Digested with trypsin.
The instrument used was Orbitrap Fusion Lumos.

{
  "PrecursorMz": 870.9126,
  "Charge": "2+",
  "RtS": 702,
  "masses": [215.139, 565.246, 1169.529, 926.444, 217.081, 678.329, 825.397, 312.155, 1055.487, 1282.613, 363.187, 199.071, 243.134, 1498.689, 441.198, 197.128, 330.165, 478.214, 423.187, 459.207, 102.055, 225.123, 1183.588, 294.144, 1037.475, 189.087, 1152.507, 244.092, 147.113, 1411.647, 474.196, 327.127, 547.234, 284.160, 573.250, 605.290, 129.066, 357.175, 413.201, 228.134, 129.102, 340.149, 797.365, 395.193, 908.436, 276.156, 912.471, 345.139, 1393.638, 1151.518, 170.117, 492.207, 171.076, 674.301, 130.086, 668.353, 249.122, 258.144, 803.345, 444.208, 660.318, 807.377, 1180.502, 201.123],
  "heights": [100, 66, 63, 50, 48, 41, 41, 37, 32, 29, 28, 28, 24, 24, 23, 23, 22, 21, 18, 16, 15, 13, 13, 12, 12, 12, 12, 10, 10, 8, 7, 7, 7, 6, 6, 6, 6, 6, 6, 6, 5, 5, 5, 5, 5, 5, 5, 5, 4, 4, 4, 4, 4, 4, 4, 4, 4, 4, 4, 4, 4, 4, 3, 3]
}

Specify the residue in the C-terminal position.
K = lysine.

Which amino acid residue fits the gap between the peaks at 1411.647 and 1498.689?
A gap of 87.042 fits serine (S), residue mass 87.032.

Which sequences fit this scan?
EISELNETFLSDSEK (high, 99%)

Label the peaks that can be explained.
215.139 is a2; 565.246 is y5; 1169.529 is y10; 926.444 is y8; 217.081 is int. SE; 678.329 is y6; 825.397 is y7; 312.155 is b3-H2O; 1055.487 is y9; 1282.613 is y11; 363.187 is y3; 199.071 is int. SE-H2O; 243.134 is b2; 1498.689 is y13; 441.198 is b4-H2O; 330.165 is b3; 478.214 is y4; 459.207 is b4; 102.055 is a1; 225.123 is b2-H2O; 1037.475 is y9-H2O; 189.087 is int. SE-CO; 1152.507 is y10-NH3; 244.092 is int. NE; 147.113 is y1; 1411.647 is y12; 327.127 is int. NET-H2O; 547.234 is y5-H2O; 357.175 is int. ELN; 413.201 is y7²⁺; 228.134 is int. LN; 129.102 is y1-H2O; 797.365 is b7-H2O; 908.436 is y8-H2O; 276.156 is y2; 345.139 is int. NET; 1393.638 is y12-H2O; 1151.518 is y10-H2O; 492.207 is int. NETF; 130.086 is y1-NH3; 249.122 is int. TF; 258.144 is y2-H2O; 444.208 is int. SELN; 660.318 is y6-H2O; 201.123 is int. IS

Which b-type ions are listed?
b2, b3 and b4.